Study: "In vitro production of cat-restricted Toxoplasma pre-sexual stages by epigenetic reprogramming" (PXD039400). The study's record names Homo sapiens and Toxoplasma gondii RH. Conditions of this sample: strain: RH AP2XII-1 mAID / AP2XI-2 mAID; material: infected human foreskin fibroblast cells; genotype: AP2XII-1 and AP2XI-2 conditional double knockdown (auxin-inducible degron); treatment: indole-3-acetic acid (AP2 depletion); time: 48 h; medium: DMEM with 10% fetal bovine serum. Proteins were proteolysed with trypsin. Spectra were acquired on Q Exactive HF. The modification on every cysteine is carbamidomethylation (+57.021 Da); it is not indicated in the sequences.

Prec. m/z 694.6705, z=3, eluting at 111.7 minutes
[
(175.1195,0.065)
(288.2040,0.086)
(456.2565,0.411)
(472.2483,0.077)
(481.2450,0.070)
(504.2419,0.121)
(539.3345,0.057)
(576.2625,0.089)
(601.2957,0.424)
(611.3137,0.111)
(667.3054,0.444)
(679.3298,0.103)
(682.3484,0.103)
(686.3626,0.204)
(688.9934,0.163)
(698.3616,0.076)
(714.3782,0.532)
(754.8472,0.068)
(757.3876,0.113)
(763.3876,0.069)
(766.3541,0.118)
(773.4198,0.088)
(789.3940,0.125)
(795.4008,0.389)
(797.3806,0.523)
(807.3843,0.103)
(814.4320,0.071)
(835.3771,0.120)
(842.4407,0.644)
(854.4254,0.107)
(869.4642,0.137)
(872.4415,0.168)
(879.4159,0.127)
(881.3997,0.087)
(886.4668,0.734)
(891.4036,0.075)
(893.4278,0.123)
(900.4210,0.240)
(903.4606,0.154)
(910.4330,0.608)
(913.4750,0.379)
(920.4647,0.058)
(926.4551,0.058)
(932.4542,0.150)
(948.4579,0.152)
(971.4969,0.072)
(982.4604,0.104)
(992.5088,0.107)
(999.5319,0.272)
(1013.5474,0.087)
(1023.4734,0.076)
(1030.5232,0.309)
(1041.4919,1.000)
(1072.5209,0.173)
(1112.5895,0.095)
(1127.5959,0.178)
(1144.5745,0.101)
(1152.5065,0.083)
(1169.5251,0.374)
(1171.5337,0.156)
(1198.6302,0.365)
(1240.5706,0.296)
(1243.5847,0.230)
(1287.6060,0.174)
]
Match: SRLDELQAQMDKYEAER
Probability: 99%
Formula: C86H140N26O32S
Error: +2.4 ppm
Intensity explained: 37%
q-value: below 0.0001
Protein match: Brf1p family coiled coil protein (BN1205_023200, B9PGI8)
Residues: 75-91
Species: Toxoplasma gondii
Observed mass: 2080.990 Da
Stretches of unproven order: S1-D4, Q9-M10, E14-E16
Peak assignments: {"175.1195": "y1 +R", "504.2419": "y4 +EAE", "667.3054": "y5 +Y", "795.4008": "y6 +K", "910.4330": "y7 +D", "1169.5251": "y9 +QM", "1240.5706": "y10 +A", "472.2483": "b4", "601.2957": "b5 +E", "714.3782": "b6 +L", "842.4407": "b7 +Q", "913.4750": "b8 +A", "1287.6060": "b11 +QMD", "1152.5065": "y9-NH3", "576.2625": "y9-H2O²⁺", "688.9934": "p-NH3³⁺"}